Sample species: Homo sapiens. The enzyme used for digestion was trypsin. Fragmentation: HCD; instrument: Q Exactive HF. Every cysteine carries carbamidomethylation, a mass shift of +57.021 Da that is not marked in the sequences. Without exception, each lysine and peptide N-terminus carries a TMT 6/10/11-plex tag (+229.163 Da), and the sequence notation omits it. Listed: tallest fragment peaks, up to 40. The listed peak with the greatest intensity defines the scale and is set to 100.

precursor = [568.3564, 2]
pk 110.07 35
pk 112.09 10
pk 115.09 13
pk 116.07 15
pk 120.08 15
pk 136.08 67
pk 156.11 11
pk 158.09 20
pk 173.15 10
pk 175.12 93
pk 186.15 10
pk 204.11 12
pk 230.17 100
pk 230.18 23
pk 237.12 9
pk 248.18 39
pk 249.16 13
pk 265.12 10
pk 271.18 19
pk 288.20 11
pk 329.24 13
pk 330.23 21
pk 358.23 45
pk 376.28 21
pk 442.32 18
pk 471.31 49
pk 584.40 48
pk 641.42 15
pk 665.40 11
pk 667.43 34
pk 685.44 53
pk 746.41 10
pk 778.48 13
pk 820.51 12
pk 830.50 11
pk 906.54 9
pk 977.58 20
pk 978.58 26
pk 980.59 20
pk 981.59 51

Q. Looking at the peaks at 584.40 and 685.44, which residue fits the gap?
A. The interval measures 101.04 and matches threonine (T), residue mass 101.05.

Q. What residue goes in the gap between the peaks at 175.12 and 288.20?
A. The step is 113.08; leucine or isoleucine (L/I) has residue mass 113.08 and matches it.

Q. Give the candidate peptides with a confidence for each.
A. QLLTYIR - secure

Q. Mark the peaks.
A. 230.17 tag ion, 175.12 y1, 136.08 immonium Y, 685.44 b4, 471.31 b2, 584.40 b3, 358.23 b1, 667.43 b4-H2O, 330.23 a1, 158.09 y1-NH3, 271.18 y2-NH3, 778.48 y6, 665.40 y5, 830.50 b5-H2O, 288.20 y2, 112.09 immonium R-NH3, 265.12 internal TY, 237.12 internal TY-CO

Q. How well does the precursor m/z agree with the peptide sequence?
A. m/z (calc) = 568.3555; error = +1.6 ppm.

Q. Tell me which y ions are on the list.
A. y1, y2, y5 and y6.